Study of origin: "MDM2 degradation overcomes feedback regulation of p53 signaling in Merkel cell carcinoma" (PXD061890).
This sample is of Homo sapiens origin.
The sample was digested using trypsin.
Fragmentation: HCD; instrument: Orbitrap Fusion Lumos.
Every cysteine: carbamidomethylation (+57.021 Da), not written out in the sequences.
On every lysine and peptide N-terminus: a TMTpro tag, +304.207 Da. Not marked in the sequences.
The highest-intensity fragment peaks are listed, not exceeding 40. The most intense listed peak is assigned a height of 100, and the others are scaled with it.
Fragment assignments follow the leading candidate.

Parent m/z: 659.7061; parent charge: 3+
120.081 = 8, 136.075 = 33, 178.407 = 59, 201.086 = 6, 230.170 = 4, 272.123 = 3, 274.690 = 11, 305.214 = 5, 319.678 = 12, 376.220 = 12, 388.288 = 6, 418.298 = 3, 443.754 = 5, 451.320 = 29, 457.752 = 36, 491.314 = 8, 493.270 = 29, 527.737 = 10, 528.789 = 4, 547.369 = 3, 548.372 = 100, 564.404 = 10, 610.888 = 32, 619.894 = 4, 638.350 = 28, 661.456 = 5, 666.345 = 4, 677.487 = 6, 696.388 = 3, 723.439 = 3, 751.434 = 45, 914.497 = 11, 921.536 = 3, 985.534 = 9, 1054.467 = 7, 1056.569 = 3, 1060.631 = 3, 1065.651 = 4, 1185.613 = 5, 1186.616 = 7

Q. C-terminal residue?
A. Lysine (K)

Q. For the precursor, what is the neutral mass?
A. The value is 1976.096 Da, the product of (m/z − 1.00728) and 3.

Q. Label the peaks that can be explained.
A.
y(1) +K	451.320
y(2) +P	548.372
y(2)^2+	274.690
y(3) +I	661.456
y(5) +EM	921.536
b(2) +SV	491.314
b(3) +M[+15.9949]	638.350
b(4) +L	751.434
b(5) +Y	914.497
b(6) +A	985.534
b(7) +A	1056.569
b(8) +E	1185.613
a(4)	723.439
internal-AE	201.086
internal-AAE	272.123
imm(Y)	136.075
intact tag	305.214
b(8) 13C	1186.616

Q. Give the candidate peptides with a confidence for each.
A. SVM[+15.9949]LYAAEMIPK 99%

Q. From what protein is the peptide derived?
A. Signal recognition particle 19 kDa protein (SRP19, P09132), residues 103 to 114.

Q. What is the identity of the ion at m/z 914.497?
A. The peak at m/z 914.497 belongs to b(5), i.e. the first 5 residues (SVMLY), charge 1+.

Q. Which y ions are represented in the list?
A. y1, y2, y3 and y5.